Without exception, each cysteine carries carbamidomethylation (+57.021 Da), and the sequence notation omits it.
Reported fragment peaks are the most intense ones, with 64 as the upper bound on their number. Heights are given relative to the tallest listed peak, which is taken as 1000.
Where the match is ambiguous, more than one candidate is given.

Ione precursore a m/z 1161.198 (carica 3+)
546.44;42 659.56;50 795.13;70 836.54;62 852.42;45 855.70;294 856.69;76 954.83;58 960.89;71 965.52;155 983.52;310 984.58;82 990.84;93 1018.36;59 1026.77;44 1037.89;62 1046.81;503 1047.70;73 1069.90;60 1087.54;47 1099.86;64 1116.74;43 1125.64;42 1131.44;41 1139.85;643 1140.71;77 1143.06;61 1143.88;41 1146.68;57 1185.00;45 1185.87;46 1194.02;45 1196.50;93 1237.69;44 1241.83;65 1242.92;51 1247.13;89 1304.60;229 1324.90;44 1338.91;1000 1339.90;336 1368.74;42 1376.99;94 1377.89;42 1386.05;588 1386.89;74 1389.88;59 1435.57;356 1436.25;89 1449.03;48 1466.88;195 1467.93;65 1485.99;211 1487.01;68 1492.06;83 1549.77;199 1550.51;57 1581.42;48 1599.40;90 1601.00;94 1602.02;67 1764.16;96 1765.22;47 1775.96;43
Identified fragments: 1139.85 is y21 2+ | 1386.05 is y25 2+ | 1046.81 is y20 2+ or b19 2+ | 1435.57 is y26 2+ | 1304.60 is y24 2+ | 1549.77 is y28 2+ | 1376.99 is y25-H2O 2+ | 1196.50 is y22 2+ | 1599.40 is y29 2+ | 1247.13 is y23 2+ | 1492.06 is y27 2+ | 960.89 is y18 2+ | 1018.36 is y19 2+ | 1581.42 is b29 2+
Matches:
#1 ANVVDIVYDTIWGDSEDTVQ[Deamidated]TEHVGEDTASSK | 0.60
Observed mass: 3480.572 Da

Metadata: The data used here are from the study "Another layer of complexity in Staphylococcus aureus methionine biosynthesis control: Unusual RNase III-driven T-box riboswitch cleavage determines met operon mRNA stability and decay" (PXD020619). Organism of origin: Staphylococcus aureus subsp. aureus str. Newman. Conditions of this sample: strain: Newman; material: cells; medium: chemically defined medium without methionine; treatment: methionine addition after methionine deprivation; dose: 10 mM methionine; time: 60 min after methionine addition; method: Orbitrap Elite, label-free. The digestion used trypsin. The data were collected using CID fragmentation. Fragment tolerance: 0.5 m/z.